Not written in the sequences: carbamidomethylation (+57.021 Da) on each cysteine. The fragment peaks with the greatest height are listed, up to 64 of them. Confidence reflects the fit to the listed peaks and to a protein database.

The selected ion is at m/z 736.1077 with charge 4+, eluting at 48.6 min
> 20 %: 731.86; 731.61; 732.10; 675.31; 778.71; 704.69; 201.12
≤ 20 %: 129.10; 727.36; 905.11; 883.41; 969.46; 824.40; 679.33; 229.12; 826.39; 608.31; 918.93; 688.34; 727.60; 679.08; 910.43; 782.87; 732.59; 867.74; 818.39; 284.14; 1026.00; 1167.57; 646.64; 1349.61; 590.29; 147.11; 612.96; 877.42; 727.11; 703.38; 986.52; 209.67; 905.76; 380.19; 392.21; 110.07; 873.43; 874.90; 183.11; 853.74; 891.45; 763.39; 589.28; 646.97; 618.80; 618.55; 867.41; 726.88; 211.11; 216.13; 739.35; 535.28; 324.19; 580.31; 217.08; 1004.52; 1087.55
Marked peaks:
precursor-NH3++++: 731.86
precursor-H2O++++: 731.61
precursor-NH3++++ isotope: 732.10
y12++: 675.31
y21+++: 778.71
a2: 201.12
y1-H2O: 129.10
y24+++: 905.11
y16++: 883.41
y18++: 969.46
y22+++: 824.40
y24++++ isotope: 679.33
b2: 229.12
y15++: 826.39
b5: 608.31
y17++: 918.93
y24++++: 679.08
y17-NH3++: 910.43
y14++: 782.87
y23+++ isotope: 867.74
internal-PW: 284.14
b18++: 1026.00
y21++: 1167.57
y18+++: 646.64
y12: 1349.61
b5-H2O: 590.29
y1: 147.11
y17+++: 612.96
b8-H2O: 986.52
internal-LEH: 380.19
y4: 392.21
Imm-H: 110.07
b7-H2O: 873.43
y16-NH3++: 874.90
b7: 891.45
y7: 763.39
y16+++: 589.28
y23+++: 867.41
b2-H2O: 211.11
y2-H2O: 216.13
y13++: 739.35
b3-H2O: 324.19
a5: 580.31
internal-ES: 217.08
b8: 1004.52
b9-H2O: 1087.55
Rank 1: EVLEHPWITANSSKPSNCQNKESASK (0.99)
Modifications: only the fixed ones
Backbone bonds with an ion: 16 of 25
From protein: Aurora kinase A (AURKA, O14965)
Species: Homo sapiens

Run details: The sample originates from Homo sapiens. Sample conditions: material: cultured breast cancer cells; fraction: 01. The enzyme used for digestion was trypsin. Fragmented using HCD.